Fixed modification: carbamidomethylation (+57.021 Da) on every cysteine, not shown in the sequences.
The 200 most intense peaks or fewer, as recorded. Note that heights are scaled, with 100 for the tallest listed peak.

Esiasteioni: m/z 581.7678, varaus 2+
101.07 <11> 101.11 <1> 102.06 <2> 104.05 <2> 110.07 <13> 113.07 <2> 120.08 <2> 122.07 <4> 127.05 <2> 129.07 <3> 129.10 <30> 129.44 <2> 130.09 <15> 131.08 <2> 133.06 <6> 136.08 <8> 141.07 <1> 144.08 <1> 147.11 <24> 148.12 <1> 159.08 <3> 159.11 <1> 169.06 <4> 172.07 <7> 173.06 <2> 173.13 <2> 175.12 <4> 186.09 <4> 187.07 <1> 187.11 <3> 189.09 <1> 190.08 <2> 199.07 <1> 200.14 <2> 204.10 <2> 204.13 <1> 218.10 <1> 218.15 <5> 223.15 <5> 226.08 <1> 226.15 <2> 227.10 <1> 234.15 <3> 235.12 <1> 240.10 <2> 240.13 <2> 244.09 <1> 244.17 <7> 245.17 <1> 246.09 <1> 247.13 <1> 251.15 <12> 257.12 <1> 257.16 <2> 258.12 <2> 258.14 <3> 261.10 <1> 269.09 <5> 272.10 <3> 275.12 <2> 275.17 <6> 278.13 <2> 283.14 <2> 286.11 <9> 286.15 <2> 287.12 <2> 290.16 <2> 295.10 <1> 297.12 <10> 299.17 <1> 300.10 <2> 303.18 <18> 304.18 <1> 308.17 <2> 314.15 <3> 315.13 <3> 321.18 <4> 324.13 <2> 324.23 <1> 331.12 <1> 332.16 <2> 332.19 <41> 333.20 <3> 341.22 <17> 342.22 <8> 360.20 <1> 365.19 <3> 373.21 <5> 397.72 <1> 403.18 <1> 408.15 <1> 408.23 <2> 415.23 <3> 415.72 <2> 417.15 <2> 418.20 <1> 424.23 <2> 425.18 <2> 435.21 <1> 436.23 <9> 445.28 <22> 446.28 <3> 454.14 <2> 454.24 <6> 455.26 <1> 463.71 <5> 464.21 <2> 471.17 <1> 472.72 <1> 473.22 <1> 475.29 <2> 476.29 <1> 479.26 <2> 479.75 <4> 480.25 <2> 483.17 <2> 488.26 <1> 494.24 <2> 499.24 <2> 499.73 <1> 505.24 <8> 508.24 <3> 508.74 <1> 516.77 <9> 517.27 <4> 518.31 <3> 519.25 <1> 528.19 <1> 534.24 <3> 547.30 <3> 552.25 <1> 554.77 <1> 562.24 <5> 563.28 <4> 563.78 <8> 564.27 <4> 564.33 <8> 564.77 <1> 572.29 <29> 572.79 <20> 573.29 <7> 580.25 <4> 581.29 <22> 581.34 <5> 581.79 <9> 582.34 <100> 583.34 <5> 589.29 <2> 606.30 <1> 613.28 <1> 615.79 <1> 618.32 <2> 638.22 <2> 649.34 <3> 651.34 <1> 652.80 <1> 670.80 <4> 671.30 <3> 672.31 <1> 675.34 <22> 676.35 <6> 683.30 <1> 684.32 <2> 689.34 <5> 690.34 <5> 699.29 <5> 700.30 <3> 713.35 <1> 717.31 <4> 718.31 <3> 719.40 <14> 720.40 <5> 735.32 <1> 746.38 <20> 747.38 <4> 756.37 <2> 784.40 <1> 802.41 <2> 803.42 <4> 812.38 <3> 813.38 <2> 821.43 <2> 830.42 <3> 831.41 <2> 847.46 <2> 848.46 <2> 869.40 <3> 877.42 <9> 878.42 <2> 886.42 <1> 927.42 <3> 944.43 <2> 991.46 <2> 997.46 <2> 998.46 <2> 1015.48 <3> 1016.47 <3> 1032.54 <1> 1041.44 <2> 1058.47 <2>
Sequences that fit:
- NGNMAGISDQR - 99%
Theoretical neutral mass: 1161.5197 Da
Precursor error: +1.2 ppm
Intensity explained: 15%
Backbone bonds with an ion: 9 of 10
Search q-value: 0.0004
Protein: Heparin cofactor 2 (SERPIND1, P05546)
Location: 421-431
Protein's organism: Homo sapiens
Neutral mass: 1161.521 Da
Matched peaks:
101.07  imm(Q)
104.05  imm(M)
144.08  a2
172.07  b2
175.12  y1
258.12  a3
269.09  b3-NH3
286.11  b3
286.15  y2-NH3
287.12  b3 13C
303.18  y2
304.18  y2 13C
417.15  b4
418.20  y3
471.17  b5-NH3
505.24  y4
528.19  b6-NH3
618.32  y5
675.34  y6
676.35  y6 13C
746.38  y7
747.38  y7 13C
877.42  y8
878.42  y8 13C
991.46  y9

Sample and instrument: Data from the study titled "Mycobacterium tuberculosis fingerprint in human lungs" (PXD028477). Organisms in this study: Homo sapiens and Mycobacterium tuberculosis H37Rv. Recorded for this sample: material: exhaled breath condensate; extract: total protein, trypsin digest. Digest: trypsin. Instrument for these spectra: Q Exactive HF-X.